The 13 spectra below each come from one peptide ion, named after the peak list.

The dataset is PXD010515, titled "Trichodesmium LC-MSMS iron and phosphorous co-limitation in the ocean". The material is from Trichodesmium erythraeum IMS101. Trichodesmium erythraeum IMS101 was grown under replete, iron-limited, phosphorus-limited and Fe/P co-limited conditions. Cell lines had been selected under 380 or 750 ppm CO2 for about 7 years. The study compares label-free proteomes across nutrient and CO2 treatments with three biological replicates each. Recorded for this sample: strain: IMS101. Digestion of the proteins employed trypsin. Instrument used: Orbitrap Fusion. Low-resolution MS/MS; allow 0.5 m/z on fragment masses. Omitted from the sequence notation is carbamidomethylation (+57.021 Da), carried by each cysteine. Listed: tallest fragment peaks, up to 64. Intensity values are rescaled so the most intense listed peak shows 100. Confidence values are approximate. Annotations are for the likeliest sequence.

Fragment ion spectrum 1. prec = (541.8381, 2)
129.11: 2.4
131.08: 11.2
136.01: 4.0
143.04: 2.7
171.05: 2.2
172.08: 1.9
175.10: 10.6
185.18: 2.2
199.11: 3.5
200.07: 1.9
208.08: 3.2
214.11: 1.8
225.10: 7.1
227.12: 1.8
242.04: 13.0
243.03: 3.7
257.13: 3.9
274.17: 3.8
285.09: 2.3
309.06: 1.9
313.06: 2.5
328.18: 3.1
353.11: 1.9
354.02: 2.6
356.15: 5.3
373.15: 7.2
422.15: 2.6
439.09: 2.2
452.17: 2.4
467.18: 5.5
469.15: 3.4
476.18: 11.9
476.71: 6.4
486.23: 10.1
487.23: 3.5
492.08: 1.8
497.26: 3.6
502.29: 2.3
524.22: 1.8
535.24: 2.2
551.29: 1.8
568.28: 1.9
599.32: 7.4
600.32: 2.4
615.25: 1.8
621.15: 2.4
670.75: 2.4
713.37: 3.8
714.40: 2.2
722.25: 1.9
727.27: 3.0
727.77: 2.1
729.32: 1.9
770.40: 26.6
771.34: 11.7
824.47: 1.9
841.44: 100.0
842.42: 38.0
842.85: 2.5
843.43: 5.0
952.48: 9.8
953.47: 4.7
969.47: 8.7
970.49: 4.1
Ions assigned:
- y1, 175.10
- a2, 214.11
- b2-NH3, 225.10
- b2, 242.04
- y2-NH3, 257.13
- y2, 274.17
- a3, 285.09
- b3, 313.06
- b4-NH3, 353.11
- y3-NH3, 356.15
- y3, 373.15
- b5-NH3, 467.18
- y4-NH3, 469.15
- y4, 486.23
- y4+i, 487.23
- y5, 599.32
- y5+i, 600.32
- y6, 713.37
- y6+i, 714.40
- y7, 770.40
- y7+i, 771.34
- y8, 841.44
- y8+i, 842.42
- y9-NH3, 952.48
- y9-NH3+i, 953.47
- y9, 969.47
- y9+i, 970.49
Putative IDs:
1) IQAGNIIVVR (99%)
Backbone bonds with an ion: 9 of 9; Species: Trichodesmium erythraeum

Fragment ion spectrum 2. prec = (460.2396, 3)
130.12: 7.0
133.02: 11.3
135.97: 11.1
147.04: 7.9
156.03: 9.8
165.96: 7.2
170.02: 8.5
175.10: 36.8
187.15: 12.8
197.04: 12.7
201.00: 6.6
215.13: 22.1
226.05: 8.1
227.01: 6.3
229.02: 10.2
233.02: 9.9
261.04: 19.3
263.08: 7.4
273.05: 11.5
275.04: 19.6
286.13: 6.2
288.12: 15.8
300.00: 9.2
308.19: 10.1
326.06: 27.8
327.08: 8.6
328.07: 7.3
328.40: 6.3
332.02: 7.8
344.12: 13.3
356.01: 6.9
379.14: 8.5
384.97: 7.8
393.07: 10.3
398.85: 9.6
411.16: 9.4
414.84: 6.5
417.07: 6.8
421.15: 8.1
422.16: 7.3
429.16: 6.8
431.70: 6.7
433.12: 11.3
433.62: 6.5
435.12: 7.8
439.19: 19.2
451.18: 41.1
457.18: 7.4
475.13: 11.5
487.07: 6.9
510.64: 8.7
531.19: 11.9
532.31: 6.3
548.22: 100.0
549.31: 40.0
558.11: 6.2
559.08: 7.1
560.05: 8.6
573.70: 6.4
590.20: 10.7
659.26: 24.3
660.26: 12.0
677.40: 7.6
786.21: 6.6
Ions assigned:
- imm. Y, 135.97
- y1, 175.10
- a2, 215.13
- y3²⁺ or b2-NH3, 226.05
- y2, 288.12
- b3-H2O, 326.06
- b3, 344.12
- a4, 429.16
- b4-H2O, 439.19
- y3, 451.18
- b4, 457.18
- y4-NH3, 531.19
- y4, 548.22
- y4+i, 549.31
- y5-NH3, 659.26
- y5-NH3+i, 660.26
Putative IDs:
1) ELTLMDQPYIR (99%)
Backbone bonds with an ion: 6 of 10; Species: Trichodesmium erythraeum

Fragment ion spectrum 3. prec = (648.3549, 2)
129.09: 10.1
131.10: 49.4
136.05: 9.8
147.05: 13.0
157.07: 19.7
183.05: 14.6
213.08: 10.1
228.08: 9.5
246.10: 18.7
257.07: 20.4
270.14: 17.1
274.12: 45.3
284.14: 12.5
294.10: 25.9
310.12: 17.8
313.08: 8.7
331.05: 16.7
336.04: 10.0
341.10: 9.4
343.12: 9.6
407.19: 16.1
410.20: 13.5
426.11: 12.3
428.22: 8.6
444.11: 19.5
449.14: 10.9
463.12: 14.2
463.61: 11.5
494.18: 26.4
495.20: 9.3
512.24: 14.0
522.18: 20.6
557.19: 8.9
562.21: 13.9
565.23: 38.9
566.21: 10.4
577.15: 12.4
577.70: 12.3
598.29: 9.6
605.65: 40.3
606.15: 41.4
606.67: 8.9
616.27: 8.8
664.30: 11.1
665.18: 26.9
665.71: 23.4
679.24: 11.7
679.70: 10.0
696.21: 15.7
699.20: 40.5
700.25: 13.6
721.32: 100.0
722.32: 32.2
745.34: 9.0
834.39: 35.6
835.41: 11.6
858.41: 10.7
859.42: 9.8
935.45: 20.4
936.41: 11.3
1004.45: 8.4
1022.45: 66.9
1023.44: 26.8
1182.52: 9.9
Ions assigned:
- y1, 147.05
- a2, 246.10
- b2, 274.12
- y2, 294.10
- b3-H2O, 343.12
- y3, 407.19
- b4-H2O, 444.11
- y4, 494.18
- y4+i, 495.20
- b5-H2O, 557.19
- y5, 565.23
- y5+i, 566.21
- y6, 664.30
- y7, 721.32
- y7+i, 722.32
- y8, 834.39
- y8+i, 835.41
- y9, 935.45
- y9+i, 936.41
- y10-H2O, 1004.45
- y10, 1022.45
- y10+i, 1023.44
- y11, 1182.52
Putative IDs:
1) LCSTIGVASLFK (99%)
Backbone bonds with an ion: 11 of 11; Species: Trichodesmium erythraeum

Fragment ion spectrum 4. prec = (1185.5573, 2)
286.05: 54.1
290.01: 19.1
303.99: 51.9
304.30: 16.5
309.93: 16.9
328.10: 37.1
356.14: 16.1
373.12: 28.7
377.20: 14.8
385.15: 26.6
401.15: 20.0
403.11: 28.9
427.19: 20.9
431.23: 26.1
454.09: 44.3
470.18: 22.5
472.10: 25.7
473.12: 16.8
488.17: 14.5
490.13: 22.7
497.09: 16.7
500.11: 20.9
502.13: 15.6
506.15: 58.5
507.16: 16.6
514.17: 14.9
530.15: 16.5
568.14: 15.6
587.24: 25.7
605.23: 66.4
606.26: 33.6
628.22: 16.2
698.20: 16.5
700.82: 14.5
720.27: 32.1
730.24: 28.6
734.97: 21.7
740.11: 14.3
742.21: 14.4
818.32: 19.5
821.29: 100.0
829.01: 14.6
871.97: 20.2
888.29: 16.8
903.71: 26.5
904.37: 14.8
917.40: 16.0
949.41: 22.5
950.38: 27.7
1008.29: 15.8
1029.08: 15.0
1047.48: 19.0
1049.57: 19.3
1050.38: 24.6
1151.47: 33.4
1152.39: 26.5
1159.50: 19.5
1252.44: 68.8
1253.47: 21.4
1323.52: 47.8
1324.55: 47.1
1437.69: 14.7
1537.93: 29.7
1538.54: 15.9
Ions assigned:
- b3-H2O, 286.05
- b3, 303.99
- y3, 377.20
- b4-H2O, 385.15
- b4, 403.11
- b5-H2O, 472.10
- y4-H2O, 488.17
- b5, 490.13
- y4, 506.15
- y4+i, 507.16
- y5-H2O, 587.24
- y5, 605.23
- y5+i, 606.26
- y6, 720.27
- y7, 821.29
- y8, 949.41
- b10, 1047.48
- y9, 1050.38
- y10, 1151.47
- y10+i, 1152.39
- y11, 1252.44
- y11+i, 1253.47
- y12, 1323.52
- y12+i, 1324.55
Putative IDs:
1) SSEVSVDETLATTTQTDVETEK (99%)
Backbone bonds with an ion: 13 of 21; Species: Trichodesmium erythraeum

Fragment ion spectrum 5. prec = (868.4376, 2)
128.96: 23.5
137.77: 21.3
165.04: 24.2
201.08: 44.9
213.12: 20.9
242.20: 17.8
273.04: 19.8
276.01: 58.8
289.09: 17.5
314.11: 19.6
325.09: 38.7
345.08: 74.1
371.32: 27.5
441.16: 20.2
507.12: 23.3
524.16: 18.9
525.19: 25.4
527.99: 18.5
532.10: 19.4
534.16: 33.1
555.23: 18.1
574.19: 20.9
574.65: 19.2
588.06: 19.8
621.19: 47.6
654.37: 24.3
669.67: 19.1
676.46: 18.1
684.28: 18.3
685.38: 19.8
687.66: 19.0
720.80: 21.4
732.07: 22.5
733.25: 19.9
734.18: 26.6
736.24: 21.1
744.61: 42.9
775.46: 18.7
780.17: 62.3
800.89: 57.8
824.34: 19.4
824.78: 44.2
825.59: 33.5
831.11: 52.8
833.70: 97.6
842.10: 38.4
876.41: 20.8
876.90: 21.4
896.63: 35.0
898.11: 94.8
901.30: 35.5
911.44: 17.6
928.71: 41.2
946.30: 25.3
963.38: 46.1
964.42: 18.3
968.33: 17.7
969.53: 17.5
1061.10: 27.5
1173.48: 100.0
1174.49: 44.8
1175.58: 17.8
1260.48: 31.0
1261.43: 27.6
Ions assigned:
- y1-H2O, 128.96
- b2, 276.01
- b3-H2O, 345.08
- y4, 534.16
- y5, 621.19
- y6, 736.24
- y8-NH3, 946.30
- y8, 963.38
- y8+i, 964.42
- y10, 1173.48
- y10+i, 1174.49
- y11, 1260.48
- y11+i, 1261.43
Putative IDs:
1) FQSLSPINLDSCQVK (99%)
Backbone bonds with an ion: 7 of 14; Species: Trichodesmium erythraeum

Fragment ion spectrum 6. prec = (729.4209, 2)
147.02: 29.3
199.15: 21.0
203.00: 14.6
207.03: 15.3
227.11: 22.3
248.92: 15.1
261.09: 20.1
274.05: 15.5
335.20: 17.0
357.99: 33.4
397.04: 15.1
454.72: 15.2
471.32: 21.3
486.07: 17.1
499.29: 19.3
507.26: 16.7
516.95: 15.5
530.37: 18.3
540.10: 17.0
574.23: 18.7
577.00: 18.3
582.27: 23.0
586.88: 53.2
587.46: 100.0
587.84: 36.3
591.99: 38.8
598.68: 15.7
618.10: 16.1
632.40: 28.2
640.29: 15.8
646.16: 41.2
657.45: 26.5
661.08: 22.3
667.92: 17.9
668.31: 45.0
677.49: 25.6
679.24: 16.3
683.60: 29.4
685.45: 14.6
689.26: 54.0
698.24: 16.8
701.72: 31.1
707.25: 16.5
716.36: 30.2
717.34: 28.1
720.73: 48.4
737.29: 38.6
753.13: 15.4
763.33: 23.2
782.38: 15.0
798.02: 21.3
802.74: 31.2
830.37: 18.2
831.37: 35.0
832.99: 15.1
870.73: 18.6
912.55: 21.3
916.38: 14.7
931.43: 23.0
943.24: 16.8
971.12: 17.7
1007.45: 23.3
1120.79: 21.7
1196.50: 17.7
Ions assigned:
- y1, 147.02
- a2, 199.15
- b2, 227.11
- y2, 261.09
- a5, 499.29
- y10²⁺, 530.37
- y6, 646.16
- y7, 717.34
- prec-H2O²⁺, 720.73
- y8, 830.37
- y9, 931.43
Putative IDs:
1) LLATQTLASQGINK (90%)
Backbone bonds with an ion: 8 of 13; Species: Trichodesmium erythraeum

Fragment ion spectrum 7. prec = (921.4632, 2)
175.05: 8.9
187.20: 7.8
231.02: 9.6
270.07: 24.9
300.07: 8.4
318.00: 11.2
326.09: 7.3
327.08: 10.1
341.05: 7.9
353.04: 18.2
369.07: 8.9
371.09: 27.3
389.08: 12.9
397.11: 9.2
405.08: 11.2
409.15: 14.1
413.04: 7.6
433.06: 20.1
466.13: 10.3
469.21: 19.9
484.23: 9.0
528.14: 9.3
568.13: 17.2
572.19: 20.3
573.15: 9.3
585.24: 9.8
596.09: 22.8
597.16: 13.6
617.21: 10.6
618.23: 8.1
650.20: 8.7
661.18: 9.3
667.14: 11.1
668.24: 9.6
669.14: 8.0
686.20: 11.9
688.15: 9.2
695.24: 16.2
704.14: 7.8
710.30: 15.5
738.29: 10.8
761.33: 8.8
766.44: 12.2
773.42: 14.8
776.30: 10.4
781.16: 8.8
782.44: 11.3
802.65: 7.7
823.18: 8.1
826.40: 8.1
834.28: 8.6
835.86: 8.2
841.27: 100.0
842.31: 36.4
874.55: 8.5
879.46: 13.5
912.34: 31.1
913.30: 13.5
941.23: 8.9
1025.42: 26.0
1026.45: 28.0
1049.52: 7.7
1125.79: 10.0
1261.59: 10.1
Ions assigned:
- b3-H2O, 270.07
- b4-H2O, 371.09
- b4, 389.08
- y3, 409.15
- b5-H2O, 484.23
- y4, 572.19
- y4+i, 573.15
- b6, 617.21
- b7-H2O, 686.20
- b7, 704.14
- y7, 841.27
- y7+i, 842.31
- y9, 1025.42
Putative IDs:
1) ASETIDSILAPGDYYVK (99%)
Backbone bonds with an ion: 7 of 16; Species: Trichodesmium erythraeum

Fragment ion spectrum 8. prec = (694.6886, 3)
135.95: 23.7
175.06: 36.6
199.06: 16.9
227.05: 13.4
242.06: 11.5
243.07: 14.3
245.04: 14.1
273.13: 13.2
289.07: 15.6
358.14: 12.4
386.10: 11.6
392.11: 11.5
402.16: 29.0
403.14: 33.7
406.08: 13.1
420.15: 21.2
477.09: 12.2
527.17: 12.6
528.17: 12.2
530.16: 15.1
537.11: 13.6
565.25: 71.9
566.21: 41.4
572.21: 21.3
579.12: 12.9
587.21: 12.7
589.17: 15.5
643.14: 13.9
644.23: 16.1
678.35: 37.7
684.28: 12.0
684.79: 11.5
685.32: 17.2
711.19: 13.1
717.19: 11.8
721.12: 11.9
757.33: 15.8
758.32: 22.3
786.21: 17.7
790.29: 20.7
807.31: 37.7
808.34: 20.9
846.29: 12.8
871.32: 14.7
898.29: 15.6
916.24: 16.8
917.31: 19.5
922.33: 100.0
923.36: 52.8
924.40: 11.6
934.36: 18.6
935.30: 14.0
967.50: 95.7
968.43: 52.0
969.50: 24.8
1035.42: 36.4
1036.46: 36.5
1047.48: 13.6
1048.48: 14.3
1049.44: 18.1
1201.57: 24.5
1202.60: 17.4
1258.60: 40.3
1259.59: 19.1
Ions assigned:
- imm. Y, 135.95
- y1, 175.06
- y2, 289.07
- y3, 402.16
- y4, 565.25
- b5, 572.21
- b6, 643.14
- y5, 678.35
- y6, 807.31
- y6+i, 808.34
- b8-NH3, 846.29
- y7, 922.33
- y7+i, 923.36
- b9, 934.36
- b9+i, 935.30
- y8, 1035.42
- b10, 1047.48
- y10-H2O, 1201.57
- y10-H2O+i, 1202.60
Putative IDs:
1) LSENQAYGALIDELYLNR (99%)
Backbone bonds with an ion: 11 of 17; Species: Trichodesmium erythraeum

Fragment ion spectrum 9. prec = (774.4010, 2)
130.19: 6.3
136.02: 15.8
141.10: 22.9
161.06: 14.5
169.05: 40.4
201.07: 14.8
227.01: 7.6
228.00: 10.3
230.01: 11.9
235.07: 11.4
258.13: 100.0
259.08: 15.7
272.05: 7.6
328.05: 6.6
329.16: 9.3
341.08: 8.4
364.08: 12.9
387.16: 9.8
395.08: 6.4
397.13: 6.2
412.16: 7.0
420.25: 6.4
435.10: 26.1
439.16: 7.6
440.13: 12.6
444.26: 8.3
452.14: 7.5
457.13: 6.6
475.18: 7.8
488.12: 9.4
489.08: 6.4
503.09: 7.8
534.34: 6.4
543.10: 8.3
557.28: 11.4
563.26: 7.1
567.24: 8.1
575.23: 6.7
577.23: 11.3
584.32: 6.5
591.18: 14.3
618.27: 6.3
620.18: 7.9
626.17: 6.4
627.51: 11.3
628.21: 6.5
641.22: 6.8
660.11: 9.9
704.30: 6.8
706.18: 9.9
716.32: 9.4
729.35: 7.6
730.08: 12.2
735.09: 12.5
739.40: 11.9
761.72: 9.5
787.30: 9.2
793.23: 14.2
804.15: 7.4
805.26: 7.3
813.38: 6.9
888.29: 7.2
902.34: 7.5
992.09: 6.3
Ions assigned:
- y2, 161.06
- b2, 235.07
- y3, 258.13
- b3, 364.08
- y4, 387.16
- b4, 435.10
- y5-H2O, 440.13
- b5, 534.34
- a6, 563.26
- b6, 591.18
- b7, 704.30
- b8-H2O, 787.30
Putative IDs:
1) YAEAVGLTTLAAEPAA (99%)
Backbone bonds with an ion: 9 of 15; Species: Trichodesmium erythraeum

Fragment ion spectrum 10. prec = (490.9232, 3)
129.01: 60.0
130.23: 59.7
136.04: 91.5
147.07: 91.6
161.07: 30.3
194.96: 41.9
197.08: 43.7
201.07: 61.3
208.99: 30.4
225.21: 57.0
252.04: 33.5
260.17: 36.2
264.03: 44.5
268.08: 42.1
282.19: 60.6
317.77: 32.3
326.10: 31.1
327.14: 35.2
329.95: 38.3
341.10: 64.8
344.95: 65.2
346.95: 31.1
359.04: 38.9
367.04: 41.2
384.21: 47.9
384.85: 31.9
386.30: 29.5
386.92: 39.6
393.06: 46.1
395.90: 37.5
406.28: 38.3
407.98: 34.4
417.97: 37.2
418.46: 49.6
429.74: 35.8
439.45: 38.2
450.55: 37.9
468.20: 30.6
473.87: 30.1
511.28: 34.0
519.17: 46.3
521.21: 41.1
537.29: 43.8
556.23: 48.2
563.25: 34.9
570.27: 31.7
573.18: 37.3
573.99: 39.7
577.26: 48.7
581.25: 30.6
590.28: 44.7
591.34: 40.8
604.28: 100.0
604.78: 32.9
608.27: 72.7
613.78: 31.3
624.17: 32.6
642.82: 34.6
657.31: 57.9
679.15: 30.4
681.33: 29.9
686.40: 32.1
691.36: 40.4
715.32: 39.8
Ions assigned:
- y1, 147.07
- a2, 197.08
- b2, 225.21
- y2, 260.17
- b3, 282.19
- b6, 537.29
- y6, 604.28
- b7, 608.27
- y14²⁺, 624.17
- y7, 691.36
Putative IDs:
1) SHGGPTAATSGSLSLK (99%)
Backbone bonds with an ion: 8 of 15; Species: Trichodesmium erythraeum

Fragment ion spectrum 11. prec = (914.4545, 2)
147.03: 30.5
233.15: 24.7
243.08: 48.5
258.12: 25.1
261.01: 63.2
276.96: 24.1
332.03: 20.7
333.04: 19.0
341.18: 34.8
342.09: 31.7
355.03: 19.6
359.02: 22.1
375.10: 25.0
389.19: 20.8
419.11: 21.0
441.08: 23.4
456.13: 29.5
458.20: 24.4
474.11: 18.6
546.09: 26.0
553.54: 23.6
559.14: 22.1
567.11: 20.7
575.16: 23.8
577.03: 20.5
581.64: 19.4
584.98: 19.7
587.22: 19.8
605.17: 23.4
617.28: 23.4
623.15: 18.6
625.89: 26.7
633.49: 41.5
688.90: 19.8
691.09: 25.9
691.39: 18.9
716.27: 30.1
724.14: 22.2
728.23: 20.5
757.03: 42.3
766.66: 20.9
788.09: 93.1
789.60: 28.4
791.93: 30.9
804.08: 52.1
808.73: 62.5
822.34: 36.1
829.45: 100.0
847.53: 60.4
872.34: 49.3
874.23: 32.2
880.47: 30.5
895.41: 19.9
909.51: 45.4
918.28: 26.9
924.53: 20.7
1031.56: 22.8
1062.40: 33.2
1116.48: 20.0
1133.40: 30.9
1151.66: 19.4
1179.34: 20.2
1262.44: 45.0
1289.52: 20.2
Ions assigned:
- y1, 147.03
- a2, 233.15
- b2-H2O, 243.08
- y2-H2O, 258.12
- b2, 261.01
- b3, 332.03
- y3, 389.19
- b4, 419.11
- y10²⁺, 567.11
- y5-H2O, 587.22
- y5, 605.17
- y6-H2O, 716.27
- y9, 1062.40
- y10, 1133.40
- y11, 1262.44
Putative IDs:
1) IFASFEAAEKETDLEK (99%)
Backbone bonds with an ion: 9 of 15; Species: Trichodesmium erythraeum

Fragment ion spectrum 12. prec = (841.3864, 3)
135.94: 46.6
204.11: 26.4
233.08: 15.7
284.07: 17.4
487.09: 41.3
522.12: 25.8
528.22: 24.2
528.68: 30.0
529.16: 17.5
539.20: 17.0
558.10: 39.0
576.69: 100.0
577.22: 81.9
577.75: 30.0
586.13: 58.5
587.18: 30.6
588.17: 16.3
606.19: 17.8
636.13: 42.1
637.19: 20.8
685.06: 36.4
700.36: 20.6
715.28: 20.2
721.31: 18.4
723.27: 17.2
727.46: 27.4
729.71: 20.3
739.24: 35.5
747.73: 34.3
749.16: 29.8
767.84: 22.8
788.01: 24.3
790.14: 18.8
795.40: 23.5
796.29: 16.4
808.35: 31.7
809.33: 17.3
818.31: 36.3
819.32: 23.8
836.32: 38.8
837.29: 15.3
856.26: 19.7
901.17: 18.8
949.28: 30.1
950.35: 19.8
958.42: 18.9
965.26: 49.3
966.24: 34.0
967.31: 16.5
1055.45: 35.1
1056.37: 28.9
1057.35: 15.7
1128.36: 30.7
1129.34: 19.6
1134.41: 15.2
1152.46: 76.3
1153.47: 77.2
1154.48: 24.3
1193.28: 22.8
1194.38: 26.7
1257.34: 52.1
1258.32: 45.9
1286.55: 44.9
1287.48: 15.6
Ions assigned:
- imm. Y, 135.94
- y2, 204.11
- b4, 487.09
- y9²⁺, 528.22
- y10²⁺, 576.69
- b5, 586.13
- b6, 749.16
- y7, 795.40
- y8, 958.42
- b8, 965.26
- b8+i, 966.24
- y9, 1055.45
- y9+i, 1056.37
- b9, 1128.36
- b9+i, 1129.34
- y10, 1152.46
- b10, 1257.34
- b10+i, 1258.32
Putative IDs:
1) M[Oxidation]DSHVYTDYEIPPYYDSLIGK (99%)
Backbone bonds with an ion: 11 of 20; Species: Trichodesmium erythraeum

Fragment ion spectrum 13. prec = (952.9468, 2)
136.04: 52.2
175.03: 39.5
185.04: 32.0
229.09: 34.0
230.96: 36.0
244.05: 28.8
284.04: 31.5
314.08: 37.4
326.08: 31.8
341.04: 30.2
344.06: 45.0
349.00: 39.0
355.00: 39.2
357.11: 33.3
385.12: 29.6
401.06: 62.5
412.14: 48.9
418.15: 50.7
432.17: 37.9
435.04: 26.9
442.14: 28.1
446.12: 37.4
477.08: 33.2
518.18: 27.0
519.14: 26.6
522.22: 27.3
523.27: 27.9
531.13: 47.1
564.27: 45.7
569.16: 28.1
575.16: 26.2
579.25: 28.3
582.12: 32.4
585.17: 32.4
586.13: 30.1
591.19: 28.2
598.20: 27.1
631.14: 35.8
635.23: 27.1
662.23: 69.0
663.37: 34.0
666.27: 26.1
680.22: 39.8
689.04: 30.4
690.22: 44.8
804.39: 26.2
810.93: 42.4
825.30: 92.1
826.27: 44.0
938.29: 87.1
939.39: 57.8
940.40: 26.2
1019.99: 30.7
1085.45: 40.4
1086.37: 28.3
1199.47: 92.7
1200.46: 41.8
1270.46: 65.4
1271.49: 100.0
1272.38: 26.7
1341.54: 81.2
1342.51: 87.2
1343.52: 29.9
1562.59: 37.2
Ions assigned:
- imm. Y, 136.04
- y1, 175.03
- b2, 230.96
- b3-H2O, 326.08
- b3, 344.06
- b4, 401.06
- y3, 418.15
- y4, 531.13
- b5, 564.27
- y9-H2O²⁺, 591.19
- b6, 635.23
- y5, 662.23
- y5+i, 663.37
- y6, 825.30
- y6+i, 826.27
- y7, 938.29
- y7+i, 939.39
- y8, 1085.45
- y8+i, 1086.37
- y9, 1199.47
- y9+i, 1200.46
- y10, 1270.46
- y11, 1341.54
Putative IDs:
1) DDLGYAANFLYMLNER (99%)
Backbone bonds with an ion: 13 of 15; Species: Trichodesmium erythraeum